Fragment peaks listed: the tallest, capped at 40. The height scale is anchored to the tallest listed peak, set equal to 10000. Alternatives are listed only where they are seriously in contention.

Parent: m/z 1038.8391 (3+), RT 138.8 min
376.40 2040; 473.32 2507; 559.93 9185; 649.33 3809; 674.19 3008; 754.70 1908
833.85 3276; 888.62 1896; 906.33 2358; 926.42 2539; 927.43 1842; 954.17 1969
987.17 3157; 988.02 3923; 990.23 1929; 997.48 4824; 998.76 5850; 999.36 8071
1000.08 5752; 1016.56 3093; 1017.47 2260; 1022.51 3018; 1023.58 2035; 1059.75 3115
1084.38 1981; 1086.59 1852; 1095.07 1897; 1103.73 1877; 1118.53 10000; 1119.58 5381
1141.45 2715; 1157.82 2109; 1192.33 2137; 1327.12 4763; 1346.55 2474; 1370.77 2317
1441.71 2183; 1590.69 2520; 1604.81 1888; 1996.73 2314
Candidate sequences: {"[TMT6plex]-YMSMLAASGPTWDQC[Nethylmaleimide]PPFQWSK[TMT6plex]": "90%"}
Modifications: a TMT 6/10/11-plex tag on the N-terminus, N-ethylmaleimide on C15 and a TMT 6/10/11-plex tag on K22
Error: +3.2 ppm
Matched intensity: 53%
Source protein: Putative phospholipase B-like 2 (Plbd2, Q3TCN2)
Protein's organism: Mus musculus
Interpreted peaks: 559.93 -> y7++, 649.33 -> y3, 754.70 -> b12-H2O++ or b12-NH3++, 888.62 -> y11++, 906.33 -> y5-H2O, 926.42 -> b6, 927.43 -> b6 isotope, 987.17 -> y13++, 997.48 -> b7, 999.36 -> b15++, 1059.75 -> y15++, 1084.38 -> b8, 1095.07 -> y16++, 1118.53 -> y7, 1119.58 -> y7 isotope, 1141.45 -> b9, 1346.55 -> y8, 1996.73 -> b15

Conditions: Organism: Mus musculus. Proteins were cut into peptides with trypsin. Instrument: LTQ Orbitrap Velos; fragmentation: CID. Fragment m/z values are accurate only to about 0.5.